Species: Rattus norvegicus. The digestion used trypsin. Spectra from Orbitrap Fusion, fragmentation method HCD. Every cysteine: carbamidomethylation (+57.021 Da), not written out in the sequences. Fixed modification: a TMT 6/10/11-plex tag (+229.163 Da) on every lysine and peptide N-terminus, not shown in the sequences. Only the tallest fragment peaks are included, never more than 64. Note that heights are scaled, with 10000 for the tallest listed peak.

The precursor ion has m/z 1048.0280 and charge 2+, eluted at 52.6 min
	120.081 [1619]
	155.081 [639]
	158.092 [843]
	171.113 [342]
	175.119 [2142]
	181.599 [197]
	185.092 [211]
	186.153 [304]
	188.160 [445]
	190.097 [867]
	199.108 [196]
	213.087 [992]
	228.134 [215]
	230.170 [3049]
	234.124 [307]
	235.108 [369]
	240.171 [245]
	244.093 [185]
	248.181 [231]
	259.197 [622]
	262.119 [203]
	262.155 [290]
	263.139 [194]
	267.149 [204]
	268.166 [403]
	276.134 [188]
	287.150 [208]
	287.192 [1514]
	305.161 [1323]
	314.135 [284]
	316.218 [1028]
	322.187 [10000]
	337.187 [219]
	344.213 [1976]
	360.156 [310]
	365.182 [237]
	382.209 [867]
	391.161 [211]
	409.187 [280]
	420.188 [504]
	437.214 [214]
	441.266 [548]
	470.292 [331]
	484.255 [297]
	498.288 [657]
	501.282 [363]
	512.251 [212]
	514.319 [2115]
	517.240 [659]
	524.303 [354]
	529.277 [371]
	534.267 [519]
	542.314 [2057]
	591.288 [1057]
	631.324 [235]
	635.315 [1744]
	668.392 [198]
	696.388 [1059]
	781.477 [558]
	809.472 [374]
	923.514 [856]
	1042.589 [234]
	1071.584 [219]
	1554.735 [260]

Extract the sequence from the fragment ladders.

Precursor record: m/z 1048.0280 | charge 2+ | neutral mass 2094.041 Da.

The y series goes from the C-terminus, and its starting value is water plus a proton (19.018):
y1 175.119: +156.101 = R
y2 322.187: +147.068 = F
y3 437.214: +115.027 = D
y4 534.267: +97.053 = P
y5 635.315: +101.048 = T
MH+ - last y ion: 1459.73 = an unresolved gap

Series: b; read from: N-terminus; start: a proton (1.007):
b1 287.192: +286.185 = G with the terminal +229.16
b2 344.213: +57.021 = G
b3 441.266: +97.053 = P
b4 542.314: +101.048 = T
b6 696.388: +154.074 = a gap consistent with G + P
b7 809.472: +113.084 = L/I
b8 923.514: +114.042 = N

The complement of y 635.315 lies 537.23 from b 923.514: an unresolved gap

The steps fix GGPT[gap 154.074]LN[gap 537.23]TPDFR, where a mass stands for residues that they leave open. Leu and Ile weigh the same, so both are written L.

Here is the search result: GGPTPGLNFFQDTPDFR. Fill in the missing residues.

154.074 Da is PG, whose residues add up to 154.074.
537.23 Da is FFQD, whose residues add up to 537.222.
The whole peptide comes to 2094.037 Da, against 2094.041 measured.

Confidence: 99%
Annotation:
  175.119 y1
  322.187 y2
  437.214 y3
  534.267 y4
  635.315 y5
  287.192 b1
  344.213 b2
  441.266 b3
  542.314 b4
  696.388 b6
  809.472 b7
  923.514 b8
  158.092 y1-NH3
  305.161 y2-NH3
  420.188 y3-NH3
  517.240 y4-NH3
  524.303 b4-H2O
  259.197 a1
  316.218 a2
  514.319 a4
  668.392 a6
  781.477 a7
  155.081 int GP
  171.113 int GL
  185.092 int PD-CO
  199.108 int PT
  213.087 int PD
  228.134 int LN
  234.124 int NF-CO
  244.093 int QD
  262.119 int NF
  268.166 int PGL
  276.134 int FQ
  314.135 int DTP
  360.156 int PDF
  382.209 int PGLN
  391.161 int FQD
  409.187 int NFF
  529.277 int PGLNF
  120.081 immonium F
  230.170 intact tag